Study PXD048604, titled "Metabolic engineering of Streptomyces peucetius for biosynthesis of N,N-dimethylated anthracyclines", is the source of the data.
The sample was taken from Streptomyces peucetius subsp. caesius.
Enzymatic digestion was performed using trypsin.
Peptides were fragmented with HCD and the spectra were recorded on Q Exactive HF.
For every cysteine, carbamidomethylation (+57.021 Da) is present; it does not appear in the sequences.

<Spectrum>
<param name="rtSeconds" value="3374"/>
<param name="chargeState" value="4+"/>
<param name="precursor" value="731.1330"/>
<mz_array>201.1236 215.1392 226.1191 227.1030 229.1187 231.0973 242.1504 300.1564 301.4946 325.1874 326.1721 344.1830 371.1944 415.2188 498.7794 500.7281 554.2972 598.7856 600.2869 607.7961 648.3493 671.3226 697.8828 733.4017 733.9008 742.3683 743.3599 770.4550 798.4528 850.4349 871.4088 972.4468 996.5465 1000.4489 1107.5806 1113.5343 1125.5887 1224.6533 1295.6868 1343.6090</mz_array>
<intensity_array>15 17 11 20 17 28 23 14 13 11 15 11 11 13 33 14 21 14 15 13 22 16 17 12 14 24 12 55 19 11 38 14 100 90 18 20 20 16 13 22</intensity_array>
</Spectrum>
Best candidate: AWRGEAAEEITEIAVAVEPEPAKNAAAK
P(correct): 99%
Molecular formula: C128H205N35O43 | Monoisotopic mass: 2920.4931 Da | Neutral mass: 2920.503 Da
Ion assignments: y2-NH3 = 201.1236 | int(IT) = 215.1392 | int(EP) = 227.1030 | int(VE) = 229.1187 | int(TE) = 231.0973 | int(AVA) = 242.1504 | int(AVE) = 300.1564 | int(VEP) = 326.1721 | int(EIT) = 344.1830 | int(TEIA) = 415.2188 | y10^2 = 498.7794 | b9^2 = 500.7281 | y11-H2O^2 = 554.2972 | b11-H2O^2 = 598.7856 | b5 = 600.2869 | b11^2 = 607.7961 | y13^2 = 648.3493 | b6 = 671.3226 | y14^2 = 697.8828 | y15^2 = 733.4017 | y15^2 M+1 = 733.9008 | b7 = 742.3683 | y8 = 770.4550 | b8 = 871.4088 | a9 = 972.4468 | y10 = 996.5465 | b9 = 1000.4489 | y11-H2O = 1107.5806 | b10 = 1113.5343 | y11 = 1125.5887 | y12 = 1224.6533 | y13 = 1295.6868 | b12 = 1343.6090